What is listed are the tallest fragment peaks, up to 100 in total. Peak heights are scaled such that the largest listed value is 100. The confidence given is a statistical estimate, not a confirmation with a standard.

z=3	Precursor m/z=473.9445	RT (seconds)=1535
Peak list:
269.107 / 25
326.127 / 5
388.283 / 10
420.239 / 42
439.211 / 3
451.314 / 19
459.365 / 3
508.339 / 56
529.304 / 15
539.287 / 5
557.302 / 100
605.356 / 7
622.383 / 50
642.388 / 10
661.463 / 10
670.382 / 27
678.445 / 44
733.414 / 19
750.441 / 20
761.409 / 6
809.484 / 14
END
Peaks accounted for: 420.239 b1; 451.314 y1; 508.339 y2; 529.304 a2; 539.287 b2-H2O; 557.302 b2; 605.356 y3-NH3; 622.383 y3; 642.388 a3; 670.382 b3; 733.414 y4-NH3; 750.441 y4
Top hit: (tmtpro)-DHIQNGK(tmtpro) - 0.99
Modifications: a TMTpro tag on the N-terminus and a TMTpro tag on K7; Chemical formula: C49[13C]14H104N14[15N]4O18; Precursor mass error: -0.7 ppm; Explained intensity: 75%; Protein match: Nucleolar RNA helicase 2 (DDX21, Q9NR30); Position in protein: 321-327

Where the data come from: Material from Homo sapiens was analysed. Urea lysis, reduction/alkylation, Lys-C digestion, TMTpro 16-plex labelling, pooling, high-pH reversed-phase fractionation into 24 concatenated fractions; nanoLC C18 120-min gradient, Q Exactive HF-X, top-20 DDA. Sample details: run type: fraction series; extract: whole proteome (no phospho-enrichment); tmt channels: vehicle (DMSO) or ALK inhibitor (AL1), monoculture or coculture with fibroblasts, 4 replicates each; fraction: 12.